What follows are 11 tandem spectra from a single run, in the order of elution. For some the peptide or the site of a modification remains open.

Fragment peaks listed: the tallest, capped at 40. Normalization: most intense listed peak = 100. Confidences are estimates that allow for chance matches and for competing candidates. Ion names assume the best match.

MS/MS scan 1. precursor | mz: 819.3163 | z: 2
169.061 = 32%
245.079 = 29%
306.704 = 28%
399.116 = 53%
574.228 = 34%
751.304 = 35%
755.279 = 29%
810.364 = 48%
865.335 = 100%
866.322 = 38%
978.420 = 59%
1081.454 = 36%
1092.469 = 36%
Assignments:
* 751.304 = y6
* 865.335 = y7 +N
* 978.420 = y8 +I
* 1092.469 = y9 +N
* 169.061 = b2-18
* 399.116 = b4-18
* 755.279 = b7-18
Sequence: EGDDENINDDMNEK
P(correct): 0.90
Other contenders: n/a

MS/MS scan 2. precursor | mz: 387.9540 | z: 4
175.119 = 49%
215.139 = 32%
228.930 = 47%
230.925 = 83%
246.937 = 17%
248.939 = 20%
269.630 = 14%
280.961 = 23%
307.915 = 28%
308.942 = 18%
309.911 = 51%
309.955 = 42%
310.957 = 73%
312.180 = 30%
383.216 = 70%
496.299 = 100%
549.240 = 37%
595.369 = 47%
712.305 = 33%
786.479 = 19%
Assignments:
* 175.119 = y1 +R
* 312.180 = y2 +H
* 383.216 = y3 +A
* 496.299 = y4 +I
* 595.369 = y5 +V
* 215.139 = a2
* 549.240 = internal PHDQA
* 712.305 = internal PHDQAY
Sequence: IEPHDQAYVIAHR
P(correct): 0.90
Other contenders: n/a

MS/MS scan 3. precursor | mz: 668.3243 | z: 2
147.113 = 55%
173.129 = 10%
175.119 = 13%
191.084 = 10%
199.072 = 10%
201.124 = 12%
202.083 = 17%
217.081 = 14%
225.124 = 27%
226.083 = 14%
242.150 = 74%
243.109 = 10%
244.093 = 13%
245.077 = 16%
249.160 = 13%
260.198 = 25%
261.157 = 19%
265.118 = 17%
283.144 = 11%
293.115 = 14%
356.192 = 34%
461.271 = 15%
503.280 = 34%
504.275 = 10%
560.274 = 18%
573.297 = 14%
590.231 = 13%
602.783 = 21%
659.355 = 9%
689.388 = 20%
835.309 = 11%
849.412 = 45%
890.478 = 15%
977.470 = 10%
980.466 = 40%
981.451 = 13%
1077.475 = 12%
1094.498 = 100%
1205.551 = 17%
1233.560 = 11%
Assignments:
* 147.113 = y1 +K
* 260.198 = y2 +I
* 503.280 = y4 +NE
* 689.388 = y6 +SV
* 849.412 = y7 +C(+57.02)
* 980.466 = y8 +M
* 1094.498 = y9 +N
* 242.150 = b2 +IQ
* 356.192 = b3 +N
* 1077.475 = y9-17
* 1205.551 = y10-17
* 602.783 = y10-18^2
* 225.124 = b2-17
* 226.083 = internal NE-18
* 243.109 = internal QN
* 244.093 = internal NE
Sequence: IQNMC(+57.02)SVNEIK
P(correct): 0.99
Other contenders: n/a

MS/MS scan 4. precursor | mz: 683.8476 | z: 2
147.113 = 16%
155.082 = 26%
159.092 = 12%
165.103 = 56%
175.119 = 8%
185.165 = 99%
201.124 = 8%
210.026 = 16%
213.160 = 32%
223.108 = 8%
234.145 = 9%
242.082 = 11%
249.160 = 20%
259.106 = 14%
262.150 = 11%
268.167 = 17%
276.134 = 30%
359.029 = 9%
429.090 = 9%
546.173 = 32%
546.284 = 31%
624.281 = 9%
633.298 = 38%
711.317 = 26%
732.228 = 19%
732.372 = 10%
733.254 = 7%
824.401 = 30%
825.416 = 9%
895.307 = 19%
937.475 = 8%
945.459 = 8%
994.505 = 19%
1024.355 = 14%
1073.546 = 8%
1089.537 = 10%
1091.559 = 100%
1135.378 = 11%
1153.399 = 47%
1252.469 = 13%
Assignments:
* 147.113 = y1 +K
* 624.281 = y6
* 711.317 = y7 +S
* 824.401 = y8 +L
* 994.505 = y10 +GI
* 1091.559 = y11 +P
* 546.284 = y11^2
* 276.134 = b2 +FQ
* 1073.546 = y11-18
* 259.106 = b2-17
* 268.167 = internal PGI
Sequence: FQPGILSSSTSDK
P(correct): 0.99
Other contenders: n/a

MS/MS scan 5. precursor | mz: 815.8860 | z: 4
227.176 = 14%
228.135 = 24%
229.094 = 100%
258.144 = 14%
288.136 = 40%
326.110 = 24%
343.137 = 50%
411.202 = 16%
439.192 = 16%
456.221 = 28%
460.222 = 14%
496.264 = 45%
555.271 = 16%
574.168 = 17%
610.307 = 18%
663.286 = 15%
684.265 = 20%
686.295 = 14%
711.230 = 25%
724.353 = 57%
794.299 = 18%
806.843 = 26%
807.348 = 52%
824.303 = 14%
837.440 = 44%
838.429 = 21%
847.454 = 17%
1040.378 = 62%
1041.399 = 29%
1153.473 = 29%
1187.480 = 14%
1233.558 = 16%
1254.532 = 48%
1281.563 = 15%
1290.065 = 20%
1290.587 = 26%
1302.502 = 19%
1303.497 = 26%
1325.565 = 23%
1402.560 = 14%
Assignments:
* 496.264 = y4
* 610.307 = y5 +N
* 724.353 = y6 +N
* 837.440 = y7 +I
* 1290.065 = y22^2
* 229.094 = b2 +NN
* 343.137 = b3 +N
* 456.221 = b4 +I
* 1281.563 = y22-17^2
* 326.110 = b3-17
* 439.192 = b4-17
Sequence: NNNIILNTDQTNSEHNNMENIINNPSHR
P(correct): 0.90
Other contenders: n/a

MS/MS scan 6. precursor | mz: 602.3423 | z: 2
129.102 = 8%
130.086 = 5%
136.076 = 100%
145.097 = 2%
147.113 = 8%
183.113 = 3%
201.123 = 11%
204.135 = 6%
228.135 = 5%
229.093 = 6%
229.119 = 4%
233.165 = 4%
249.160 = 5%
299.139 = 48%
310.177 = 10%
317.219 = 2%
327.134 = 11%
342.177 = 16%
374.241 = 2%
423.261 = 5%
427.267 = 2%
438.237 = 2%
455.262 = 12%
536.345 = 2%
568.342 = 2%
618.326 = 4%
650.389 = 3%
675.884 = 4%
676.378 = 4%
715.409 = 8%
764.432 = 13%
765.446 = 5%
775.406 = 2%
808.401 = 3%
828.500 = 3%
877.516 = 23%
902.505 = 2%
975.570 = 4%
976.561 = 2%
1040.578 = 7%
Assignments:
* 147.113 = y1 +K
* 374.241 = y3 +NI
* 715.409 = y6 +NNI
* 828.500 = y7 +I
* 975.570 = y8 +F
* 229.119 = b2 +EV
* 129.102 = y1-18
* 130.086 = y1-17
* 201.123 = a2
Sequence: EVFINNINIK
P(correct): 0.90
Other contenders: n/a

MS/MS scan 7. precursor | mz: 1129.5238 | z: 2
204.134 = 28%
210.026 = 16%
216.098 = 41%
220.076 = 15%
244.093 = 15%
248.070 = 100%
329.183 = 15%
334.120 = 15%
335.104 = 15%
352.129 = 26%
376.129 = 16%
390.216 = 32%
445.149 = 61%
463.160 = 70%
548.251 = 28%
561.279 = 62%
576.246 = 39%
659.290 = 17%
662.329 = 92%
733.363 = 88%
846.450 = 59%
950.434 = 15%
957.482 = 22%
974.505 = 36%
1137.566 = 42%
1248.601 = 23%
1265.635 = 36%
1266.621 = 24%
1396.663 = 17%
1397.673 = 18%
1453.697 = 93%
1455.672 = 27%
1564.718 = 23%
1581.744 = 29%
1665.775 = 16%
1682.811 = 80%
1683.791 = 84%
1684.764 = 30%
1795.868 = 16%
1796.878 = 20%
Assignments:
* 204.134 = y2 +GK
* 390.216 = y3 +W
* 561.279 = y5 +GN
* 662.329 = y6 +T
* 733.363 = y7 +A
* 846.450 = y8 +L
* 974.505 = y9 +Q
* 1137.566 = y10 +Y
* 1265.635 = y11 +Q
* 1396.663 = y12 +M
* 1453.697 = y13 +G
* 1581.744 = y14 +Q
* 1682.811 = y15 +T
* 1795.868 = y16 +I
* 248.070 = b2 +SC(+57.02)
* 335.104 = b3 +S
* 463.160 = b4 +Q
* 576.246 = b5 +I
* 957.482 = y9-17
* 1248.601 = y11-17
* 1564.718 = y14-17
* 1665.775 = y15-17
* 445.149 = b4-18
* 659.290 = b6-18
* 220.076 = a2
* 548.251 = a5
* 216.098 = internal SQ
* 329.183 = internal SQI
* 376.129 = internal C(+57.02)SQ
* 1397.673 = y12 13C
* 1796.878 = y16 13C
Sequence: SC(+57.02)SQITQGMQYQLATGNWGK
P(correct): 0.99
Other contenders: n/a

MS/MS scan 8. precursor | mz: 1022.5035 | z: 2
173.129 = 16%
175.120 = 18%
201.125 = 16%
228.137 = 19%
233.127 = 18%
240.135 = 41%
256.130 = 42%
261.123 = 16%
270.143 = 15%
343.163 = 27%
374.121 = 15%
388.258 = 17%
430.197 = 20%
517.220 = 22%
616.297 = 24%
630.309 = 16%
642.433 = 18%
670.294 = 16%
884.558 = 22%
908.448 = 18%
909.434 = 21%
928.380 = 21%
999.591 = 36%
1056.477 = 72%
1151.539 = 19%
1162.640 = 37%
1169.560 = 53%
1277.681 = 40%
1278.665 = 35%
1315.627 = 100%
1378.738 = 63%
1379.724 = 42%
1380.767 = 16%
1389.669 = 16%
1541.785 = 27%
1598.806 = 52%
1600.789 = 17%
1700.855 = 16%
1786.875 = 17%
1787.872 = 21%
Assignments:
* 388.258 = y3 +KIQ
* 908.448 = y7
* 1315.627 = y10 +PYF
* 616.297 = b6
* 256.130 = b3-18
Sequence: VSSLNDLPYFFDEEKIQ
P(correct): 0.90
Other contenders: n/a

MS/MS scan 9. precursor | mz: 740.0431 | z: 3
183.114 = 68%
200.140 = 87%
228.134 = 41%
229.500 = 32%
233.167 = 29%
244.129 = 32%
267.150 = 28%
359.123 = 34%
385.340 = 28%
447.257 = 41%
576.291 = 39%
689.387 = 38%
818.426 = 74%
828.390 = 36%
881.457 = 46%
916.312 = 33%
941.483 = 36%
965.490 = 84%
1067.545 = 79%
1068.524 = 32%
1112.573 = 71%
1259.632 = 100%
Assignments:
* 447.257 = y4
* 576.291 = y5 +E
* 689.387 = y6 +I
* 818.426 = y7 +E
* 965.490 = y8 +F
* 1112.573 = y9 +F
* 1259.632 = y10 +F
* 228.134 = b2 +QV
* 828.390 = b7-18
* 941.483 = b8-18
* 200.140 = a2
* 244.129 = internal DK
* 359.123 = internal DEN
Sequence: QVLFDENIFFFEIEGDKK
P(correct): 0.90
Other contenders: n/a

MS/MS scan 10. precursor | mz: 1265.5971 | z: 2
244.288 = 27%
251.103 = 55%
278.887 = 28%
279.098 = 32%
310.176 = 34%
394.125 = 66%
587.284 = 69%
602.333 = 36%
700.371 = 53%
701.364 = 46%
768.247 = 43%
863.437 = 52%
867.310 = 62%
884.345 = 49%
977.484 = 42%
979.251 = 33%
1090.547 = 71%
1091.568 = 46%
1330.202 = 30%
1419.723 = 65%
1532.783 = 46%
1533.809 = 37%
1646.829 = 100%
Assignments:
* 310.176 = y2 +YK
* 587.284 = y4 +NY
* 700.371 = y5 +L
* 863.437 = y6 +Y
* 977.484 = y7 +N
* 1090.547 = y8 +L
* 1419.723 = y11 +DTI
* 1532.783 = y12 +I
* 1646.829 = y13 +N
* 279.098 = b2 +DY
* 394.125 = b3 +D
* 884.345 = b7
* 701.364 = y11-18^2
* 768.247 = b6-17
* 867.310 = b7-17
* 251.103 = a2
Sequence: DYDYNNVNIDTILNYLNYYK
P(correct): 0.99
Other contenders: n/a

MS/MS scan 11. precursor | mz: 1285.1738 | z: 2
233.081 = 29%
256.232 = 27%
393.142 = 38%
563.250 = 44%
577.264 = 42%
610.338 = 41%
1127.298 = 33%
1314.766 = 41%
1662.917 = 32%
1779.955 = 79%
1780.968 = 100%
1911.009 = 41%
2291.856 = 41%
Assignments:
* 1779.955 = y14
* 563.250 = b5
* 393.142 = internal DNY
* 610.338 = internal PNVWI
* 1780.968 = y14 13C
Sequence: AVDNYINPNVWIYQYLLLETK
P(correct): 0.60
Other contenders: n/a

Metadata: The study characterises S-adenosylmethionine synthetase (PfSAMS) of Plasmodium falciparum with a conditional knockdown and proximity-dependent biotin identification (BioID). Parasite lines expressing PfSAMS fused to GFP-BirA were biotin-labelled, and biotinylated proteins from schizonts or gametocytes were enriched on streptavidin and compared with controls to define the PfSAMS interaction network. Conditions of this sample: organism: Plasmodium falciparum; strain: NF54; extract: streptavidin pull-down of biotinylated proteins; method: nanoLC-MS/MS Orbitrap Exploris 480 DDA positive mode. Proteins were cut into peptides with trypsin. Fragmentation | HCD.